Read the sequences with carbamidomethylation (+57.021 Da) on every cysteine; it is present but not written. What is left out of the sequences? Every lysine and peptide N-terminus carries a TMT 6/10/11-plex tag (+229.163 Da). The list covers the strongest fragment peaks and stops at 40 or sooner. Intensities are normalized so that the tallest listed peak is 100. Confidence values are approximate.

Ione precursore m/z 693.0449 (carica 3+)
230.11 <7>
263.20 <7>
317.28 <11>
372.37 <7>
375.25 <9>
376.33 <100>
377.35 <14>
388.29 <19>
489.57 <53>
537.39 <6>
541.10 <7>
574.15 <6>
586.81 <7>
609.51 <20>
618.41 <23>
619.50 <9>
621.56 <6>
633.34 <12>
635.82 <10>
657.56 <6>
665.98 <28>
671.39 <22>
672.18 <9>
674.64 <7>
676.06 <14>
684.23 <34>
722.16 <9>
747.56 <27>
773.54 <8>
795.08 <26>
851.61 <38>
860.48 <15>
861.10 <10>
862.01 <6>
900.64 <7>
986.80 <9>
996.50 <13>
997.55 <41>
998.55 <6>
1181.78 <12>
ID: M(ox)EPAVSSQAAIEELK - probable
Matched intensity: 46%; Cleavages seen: 6 of 14; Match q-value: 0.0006; Species: Mus musculus; Order not shown by the fragments: M1-V5, S6-A9, A10-I11
Matched peaks:
mz,ion
376.33,y1+ +K
489.57,y2+ +L
618.41,y3+ +E
747.56,y4+ +E
773.54,b5+
574.15,b9++
665.98,b11++ +AI
795.08,b13++ +EE
609.51,y9++ or b10++
860.48,y5+ or b6+
619.50,y3+ M+1

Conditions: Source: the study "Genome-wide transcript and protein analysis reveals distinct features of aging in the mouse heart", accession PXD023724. Organism: Mus musculus. Recorded for this sample: strain: Diversity Outbred; material: heart; mixed in run: 10 mice of ages 6, 12 and 18 months, both sexes. For digestion, trypsin was used. Instrument: Orbitrap Fusion, CID. Fragments were measured at unit resolution, so match them within 0.5 m/z.